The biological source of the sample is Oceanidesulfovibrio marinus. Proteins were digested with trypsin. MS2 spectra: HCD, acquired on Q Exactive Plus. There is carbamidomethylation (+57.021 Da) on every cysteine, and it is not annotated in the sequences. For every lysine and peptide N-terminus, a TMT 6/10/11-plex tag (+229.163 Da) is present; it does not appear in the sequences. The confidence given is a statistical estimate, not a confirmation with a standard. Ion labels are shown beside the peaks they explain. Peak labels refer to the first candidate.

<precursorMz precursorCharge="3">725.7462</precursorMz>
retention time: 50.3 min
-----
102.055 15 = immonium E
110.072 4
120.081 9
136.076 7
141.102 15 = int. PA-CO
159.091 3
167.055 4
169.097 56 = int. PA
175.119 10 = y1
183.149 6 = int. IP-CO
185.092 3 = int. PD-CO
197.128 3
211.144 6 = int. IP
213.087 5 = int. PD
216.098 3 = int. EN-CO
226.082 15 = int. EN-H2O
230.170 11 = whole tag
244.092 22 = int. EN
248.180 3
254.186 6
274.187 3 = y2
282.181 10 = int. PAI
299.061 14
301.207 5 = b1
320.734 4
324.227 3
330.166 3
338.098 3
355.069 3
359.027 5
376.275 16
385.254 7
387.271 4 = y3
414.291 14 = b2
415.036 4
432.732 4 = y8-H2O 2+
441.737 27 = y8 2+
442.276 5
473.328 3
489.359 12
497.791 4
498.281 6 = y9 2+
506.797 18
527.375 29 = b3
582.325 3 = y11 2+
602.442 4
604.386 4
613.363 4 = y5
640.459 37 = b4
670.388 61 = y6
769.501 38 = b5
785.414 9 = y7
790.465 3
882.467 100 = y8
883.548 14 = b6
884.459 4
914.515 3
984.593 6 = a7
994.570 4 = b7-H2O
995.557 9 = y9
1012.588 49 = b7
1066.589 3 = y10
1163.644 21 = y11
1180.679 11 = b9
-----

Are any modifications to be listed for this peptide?
None.

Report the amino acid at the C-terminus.
Arginine, symbol R.

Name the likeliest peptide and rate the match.
AILLENEPAIPDGPEIVR
Confidence in the match: near certain, 99%

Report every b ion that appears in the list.
b1, b2, b3, b4, b5, b6, b7 and b9.

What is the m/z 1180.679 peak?
That's b9 at m/z 1180.679, in other words the first 9 residues (AILLENEPA), charge 1+.

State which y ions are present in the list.
y1, y2, y3, y5, y6, y7, y8, y9, y10 and y11.